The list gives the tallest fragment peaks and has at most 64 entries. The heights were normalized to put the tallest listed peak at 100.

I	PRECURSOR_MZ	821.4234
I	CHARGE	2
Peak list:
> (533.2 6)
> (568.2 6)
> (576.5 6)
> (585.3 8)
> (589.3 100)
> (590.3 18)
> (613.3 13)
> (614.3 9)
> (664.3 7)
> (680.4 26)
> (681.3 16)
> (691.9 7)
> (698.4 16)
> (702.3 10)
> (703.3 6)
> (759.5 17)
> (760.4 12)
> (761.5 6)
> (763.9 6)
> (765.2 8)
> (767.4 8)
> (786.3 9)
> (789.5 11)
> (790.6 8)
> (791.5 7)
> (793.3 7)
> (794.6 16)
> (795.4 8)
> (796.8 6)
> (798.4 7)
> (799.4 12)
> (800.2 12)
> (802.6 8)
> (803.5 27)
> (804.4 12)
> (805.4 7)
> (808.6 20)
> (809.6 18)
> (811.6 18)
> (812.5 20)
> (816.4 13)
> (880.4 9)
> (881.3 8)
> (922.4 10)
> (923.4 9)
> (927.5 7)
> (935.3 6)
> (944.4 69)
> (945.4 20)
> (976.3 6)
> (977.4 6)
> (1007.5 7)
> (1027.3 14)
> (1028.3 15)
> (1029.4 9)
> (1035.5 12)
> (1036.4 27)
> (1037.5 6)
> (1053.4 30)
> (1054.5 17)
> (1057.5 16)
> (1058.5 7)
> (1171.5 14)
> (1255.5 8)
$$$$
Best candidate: ELDLNIQGGLPTSER, probability 99%
Mods: none
Calculated monoisotopic mass: 1640.8370 Da
Mass error: -2.9 ppm
Bonds covered: 7 of 14
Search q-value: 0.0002
Observed mass: 1640.832 Da
Order not shown by the fragments: E1-L4, P11-R15
Ion assignments:
b5-17: 568.2
b5: 585.3
y5: 589.3
y5 isotope: 590.3
b6-18: 680.4
b6: 698.4
y6: 702.3
y7: 759.5
y8-17: 799.4
precursor-18^2: 812.5
y8: 816.4
b9-18: 922.4
y9-17: 927.5
y9: 944.4
y9 isotope: 945.4
b10-18: 1035.5
b10-17: 1036.4
b10-17 isotope: 1037.5
b10: 1053.4
b10 isotope: 1054.5
y10: 1057.5
y10 isotope: 1058.5
y11: 1171.5

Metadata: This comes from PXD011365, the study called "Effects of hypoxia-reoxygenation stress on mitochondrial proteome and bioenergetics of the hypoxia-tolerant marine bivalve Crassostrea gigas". The sample originates from Magallana gigas. Recorded for this sample: material: gill mitochondria; extract: phosphoprotein-enriched mitochondrial proteins. The digesting enzyme was trypsin. Fragment masses are of low resolution, good to about 0.5 m/z.